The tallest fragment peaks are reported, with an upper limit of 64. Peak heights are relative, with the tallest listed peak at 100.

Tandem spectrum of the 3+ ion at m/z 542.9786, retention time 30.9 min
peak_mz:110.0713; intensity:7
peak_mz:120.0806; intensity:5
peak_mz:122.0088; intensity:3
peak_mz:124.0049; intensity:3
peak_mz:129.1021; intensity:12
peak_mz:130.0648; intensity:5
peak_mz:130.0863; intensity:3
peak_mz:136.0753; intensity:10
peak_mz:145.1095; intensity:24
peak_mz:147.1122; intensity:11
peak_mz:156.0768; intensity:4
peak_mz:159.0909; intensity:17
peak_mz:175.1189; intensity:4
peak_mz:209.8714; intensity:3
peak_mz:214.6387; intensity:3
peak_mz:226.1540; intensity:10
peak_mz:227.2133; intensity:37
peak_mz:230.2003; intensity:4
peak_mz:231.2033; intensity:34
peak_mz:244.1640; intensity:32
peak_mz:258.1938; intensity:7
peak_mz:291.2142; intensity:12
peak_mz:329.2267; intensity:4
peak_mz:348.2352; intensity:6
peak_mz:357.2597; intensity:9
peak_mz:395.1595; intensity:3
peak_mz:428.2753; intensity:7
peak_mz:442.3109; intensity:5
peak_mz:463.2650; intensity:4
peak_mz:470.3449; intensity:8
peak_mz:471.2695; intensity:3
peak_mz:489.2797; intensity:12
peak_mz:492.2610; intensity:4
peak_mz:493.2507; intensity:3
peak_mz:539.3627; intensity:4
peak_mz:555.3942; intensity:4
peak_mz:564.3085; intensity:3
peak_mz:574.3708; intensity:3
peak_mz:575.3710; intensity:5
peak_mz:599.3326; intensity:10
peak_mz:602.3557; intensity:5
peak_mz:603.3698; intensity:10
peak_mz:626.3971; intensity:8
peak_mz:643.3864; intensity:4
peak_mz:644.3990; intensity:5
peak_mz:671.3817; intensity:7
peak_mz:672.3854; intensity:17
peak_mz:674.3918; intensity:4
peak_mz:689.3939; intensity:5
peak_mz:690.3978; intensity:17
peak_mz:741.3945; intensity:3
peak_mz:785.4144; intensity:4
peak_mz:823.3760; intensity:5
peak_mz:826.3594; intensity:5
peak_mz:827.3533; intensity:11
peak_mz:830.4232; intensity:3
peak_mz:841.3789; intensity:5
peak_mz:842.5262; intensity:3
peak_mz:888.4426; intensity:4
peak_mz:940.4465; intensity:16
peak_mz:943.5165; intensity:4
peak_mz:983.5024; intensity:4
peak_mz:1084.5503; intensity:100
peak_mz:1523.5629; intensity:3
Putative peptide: (itraq4)-VLISSPTWGNHK(itraq4) - very high
Formula: C69[13C]6H119N19[15N]2O19; Calculated mass: 1625.9133 Da; Explained intensity: 21%; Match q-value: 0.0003; Order not fixed by the main ion series: V1-L2, P6-T7, G9-N10
Fragment matches: 110.07 -> imm(H) | 145.11 -> whole tag | 159.09 -> imm(W) | 214.64 -> y2 2+ | 291.21 -> y1 | 357.26 -> b2 | 428.28 -> y2 | 470.34 -> b3 | 492.26 -> y7 2+ | 539.36 -> b4-H2O | 599.33 -> y4 | 626.40 -> b5-H2O | 644.40 -> b5 | 785.41 -> y5 | 842.53 -> b7 | 983.50 -> y7

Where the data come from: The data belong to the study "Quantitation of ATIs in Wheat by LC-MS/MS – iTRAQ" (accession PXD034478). The study's record names Triticum aestivum and Triticum turgidum subsp. durum. The sample: material: wholemeal flour (grain); extract: total extractable protein (50% 1-propanol, Tris-HCl, DTT), tryptic peptides; itraq mix: control cultivar (114, 116) and ATI-silenced line (115, 117). Enzymatic digestion was performed using trypsin. Tandem mass spectra were obtained on Q Exactive HF.